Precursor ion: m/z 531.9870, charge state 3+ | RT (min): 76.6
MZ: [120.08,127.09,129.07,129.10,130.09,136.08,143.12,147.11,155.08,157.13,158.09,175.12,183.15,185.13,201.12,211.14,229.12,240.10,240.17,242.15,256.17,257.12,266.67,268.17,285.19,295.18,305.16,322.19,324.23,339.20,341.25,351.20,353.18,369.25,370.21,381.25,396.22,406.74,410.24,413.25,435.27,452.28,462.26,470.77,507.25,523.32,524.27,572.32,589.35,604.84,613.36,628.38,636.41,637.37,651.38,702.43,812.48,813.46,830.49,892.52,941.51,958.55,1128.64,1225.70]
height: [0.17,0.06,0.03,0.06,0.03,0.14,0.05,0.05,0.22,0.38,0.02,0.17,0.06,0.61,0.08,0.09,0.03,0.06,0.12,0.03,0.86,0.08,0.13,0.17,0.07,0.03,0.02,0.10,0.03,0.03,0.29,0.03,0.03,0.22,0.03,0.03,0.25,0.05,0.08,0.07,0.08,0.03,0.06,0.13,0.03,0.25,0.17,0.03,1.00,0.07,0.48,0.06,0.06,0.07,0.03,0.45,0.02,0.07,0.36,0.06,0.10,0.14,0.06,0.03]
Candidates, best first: {"LAAIPGIQQLGPLFR": "99%"}
Molecular formula: C75H124N20O18 | Mass error: -0.7 ppm | Species: Psylliodes chrysocephalus | Stretches of unproven order: L1-A2, P5-G6
Explained peaks: imm F (120.08), int(PG-28) (127.09), int(PG) (155.08), a2 (157.13), y1-17 (158.09), y1 (175.12), int(IP-28) (183.15), b2 (185.13), int(IP) (211.14), int(IQ) (242.15), b3 (256.17), int(QQ) (257.12), y4^2+ (266.67), int(IPG) (268.17), y5^2+ (295.18), y2-17 (305.16), y2 (322.19), int(AIPG) (339.20), a4 (341.25), b4 (369.25), int(IQQ) (370.21), int(IPGI) (381.25), int(PGIQ) (396.22), y3 (435.27), b6 (523.32), y5-17 (572.32), y5 (589.35), y11-17^2+ (604.84), y11^2+ (613.36), b7 (636.41), int(PGIQQL) (637.37), y6 (702.43), y7-17 (813.46), y7 (830.49), b9 (892.52), y8-17 (941.51), y8 (958.55), y11 (1225.70)

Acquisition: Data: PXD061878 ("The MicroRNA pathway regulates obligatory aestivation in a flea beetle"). Source species: Psylliodes chrysocephalus. enzyme=trypsin. The spectra come from Q Exactive, and fragmentation was by HCD.